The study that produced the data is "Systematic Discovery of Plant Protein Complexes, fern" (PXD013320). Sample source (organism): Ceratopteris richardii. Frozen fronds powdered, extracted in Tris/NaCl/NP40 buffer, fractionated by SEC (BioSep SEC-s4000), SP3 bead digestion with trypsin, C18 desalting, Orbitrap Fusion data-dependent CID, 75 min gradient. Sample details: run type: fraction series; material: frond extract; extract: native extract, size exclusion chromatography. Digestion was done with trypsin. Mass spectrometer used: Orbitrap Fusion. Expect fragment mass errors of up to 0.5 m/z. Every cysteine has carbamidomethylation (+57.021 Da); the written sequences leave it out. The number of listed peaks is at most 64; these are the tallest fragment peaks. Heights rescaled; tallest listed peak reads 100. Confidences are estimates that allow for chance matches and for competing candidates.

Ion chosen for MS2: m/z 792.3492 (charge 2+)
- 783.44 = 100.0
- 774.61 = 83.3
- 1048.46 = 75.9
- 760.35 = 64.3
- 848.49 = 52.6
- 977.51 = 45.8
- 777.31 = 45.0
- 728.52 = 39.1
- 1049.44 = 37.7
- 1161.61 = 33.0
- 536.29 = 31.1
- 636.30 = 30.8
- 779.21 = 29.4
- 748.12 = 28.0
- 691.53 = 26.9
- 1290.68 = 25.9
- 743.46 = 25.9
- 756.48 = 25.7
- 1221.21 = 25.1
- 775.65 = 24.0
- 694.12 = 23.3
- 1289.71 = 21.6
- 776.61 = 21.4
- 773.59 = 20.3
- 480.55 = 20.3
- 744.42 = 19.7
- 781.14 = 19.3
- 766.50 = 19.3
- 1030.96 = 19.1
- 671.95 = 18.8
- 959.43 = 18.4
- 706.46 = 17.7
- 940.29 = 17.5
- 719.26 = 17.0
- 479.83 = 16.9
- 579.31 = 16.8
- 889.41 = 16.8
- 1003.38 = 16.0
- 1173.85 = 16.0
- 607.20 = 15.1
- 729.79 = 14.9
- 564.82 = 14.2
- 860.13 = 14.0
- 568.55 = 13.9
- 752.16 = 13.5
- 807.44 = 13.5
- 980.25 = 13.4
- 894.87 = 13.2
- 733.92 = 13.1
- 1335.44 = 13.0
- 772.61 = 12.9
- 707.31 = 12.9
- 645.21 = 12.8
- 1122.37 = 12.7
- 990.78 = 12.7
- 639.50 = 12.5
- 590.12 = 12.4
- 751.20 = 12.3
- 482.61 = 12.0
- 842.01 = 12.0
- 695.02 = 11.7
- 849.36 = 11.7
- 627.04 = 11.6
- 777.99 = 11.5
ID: M(+15.99)M(+15.99)QIAEAAEDVESK, probability 0.99
Mods: oxidation on M1 and oxidation on M2
Formula: C63H106N16O27S2
Calculated mass: 1582.6855 Da
Precursor mass error: -1.0 ppm
Backbone bonds with an ion: 7 of 13
Neutral mass: 1582.684 Da
Explained peaks:
- 783.44 = 100.0 <parent-H2O++>
- 774.61 = 83.3 <?>
- 1048.46 = 75.9 <y10>
- 760.35 = 64.3 <y7-NH3>
- 848.49 = 52.6 <y8>
- 977.51 = 45.8 <y9>
- 777.31 = 45.0 <y7>
- 728.52 = 39.1 <?>
- 1049.44 = 37.7 <y10 isotope>
- 1161.61 = 33.0 <y11>
- 536.29 = 31.1 <b4>
- 636.30 = 30.8 <?>
- 779.21 = 29.4 <?>
- 748.12 = 28.0 <?>
- 691.53 = 26.9 <?>
- 1290.68 = 25.9 <?>
- 743.46 = 25.9 <?>
- 756.48 = 25.7 <?>
- 1221.21 = 25.1 <?>
- 775.65 = 24.0 <?>
- 694.12 = 23.3 <?>
- 1289.71 = 21.6 <y12>
- 776.61 = 21.4 <?>
- 773.59 = 20.3 <?>
- 480.55 = 20.3 <?>
- 744.42 = 19.7 <?>
- 781.14 = 19.3 <?>
- 766.50 = 19.3 <?>
- 1030.96 = 19.1 <?>
- 671.95 = 18.8 <?>
- 959.43 = 18.4 <?>
- 706.46 = 17.7 <y6>
- 940.29 = 17.5 <?>
- 719.26 = 17.0 <?>
- 479.83 = 16.9 <?>
- 579.31 = 16.8 <a5>
- 889.41 = 16.8 <?>
- 1003.38 = 16.0 <?>
- 1173.85 = 16.0 <?>
- 607.20 = 15.1 <b5>
- 729.79 = 14.9 <?>
- 564.82 = 14.2 <?>
- 860.13 = 14.0 <?>
- 568.55 = 13.9 <?>
- 752.16 = 13.5 <?>
- 807.44 = 13.5 <b7>
- 980.25 = 13.4 <?>
- 894.87 = 13.2 <?>
- 733.92 = 13.1 <?>
- 1335.44 = 13.0 <?>
- 772.61 = 12.9 <?>
- 707.31 = 12.9 <?>
- 645.21 = 12.8 <?>
- 1122.37 = 12.7 <?>
- 990.78 = 12.7 <?>
- 639.50 = 12.5 <?>
- 590.12 = 12.4 <?>
- 751.20 = 12.3 <?>
- 482.61 = 12.0 <?>
- 842.01 = 12.0 <?>
- 695.02 = 11.7 <?>
- 849.36 = 11.7 <y8 isotope>
- 627.04 = 11.6 <?>
- 777.99 = 11.5 <?>